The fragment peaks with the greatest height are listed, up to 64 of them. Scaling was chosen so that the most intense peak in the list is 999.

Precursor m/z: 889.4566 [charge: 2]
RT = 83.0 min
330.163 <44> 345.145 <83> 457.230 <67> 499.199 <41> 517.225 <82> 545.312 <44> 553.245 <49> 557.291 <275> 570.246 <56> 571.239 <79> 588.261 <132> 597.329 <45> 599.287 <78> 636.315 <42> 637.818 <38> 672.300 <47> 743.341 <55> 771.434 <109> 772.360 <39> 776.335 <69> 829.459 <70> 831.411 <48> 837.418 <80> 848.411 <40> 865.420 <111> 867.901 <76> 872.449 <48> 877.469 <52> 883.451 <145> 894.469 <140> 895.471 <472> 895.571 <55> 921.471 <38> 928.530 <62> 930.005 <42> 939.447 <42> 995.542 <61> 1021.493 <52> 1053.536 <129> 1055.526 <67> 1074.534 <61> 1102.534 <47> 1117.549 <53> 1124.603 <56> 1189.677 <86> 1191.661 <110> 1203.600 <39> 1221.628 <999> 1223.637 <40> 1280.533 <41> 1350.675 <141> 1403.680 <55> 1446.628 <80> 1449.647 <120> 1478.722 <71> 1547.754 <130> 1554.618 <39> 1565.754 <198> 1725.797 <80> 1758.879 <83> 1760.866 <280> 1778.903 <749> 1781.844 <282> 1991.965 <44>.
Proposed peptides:
- IVSQEPAGTPM[Dioxidation]FLLSR: tentative, 40%
Precursor neutral mass: 1776.899 Da
Matched peaks: [(895.471, "y7"), (1053.536, "y9"), (1221.628, "y11"), (1350.675, "y12"), (1478.722, "y13"), (1565.754, "y14"), (557.291, "b5"), (883.451, "b9"), (1403.680, "b13"), (877.469, "y7-H2O"), (1203.600, "y11-H2O"), (1547.754, "y14-H2O")]

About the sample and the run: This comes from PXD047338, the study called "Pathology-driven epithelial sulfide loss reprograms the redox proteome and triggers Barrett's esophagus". The biological material was derived from Homo sapiens. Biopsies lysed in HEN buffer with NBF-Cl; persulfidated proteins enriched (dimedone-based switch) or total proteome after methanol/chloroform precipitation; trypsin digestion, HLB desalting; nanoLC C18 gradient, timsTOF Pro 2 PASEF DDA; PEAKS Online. The sample: material: esophageal biopsy. For digestion, trypsin was used. The spectra were recorded on timsTOF Pro 2.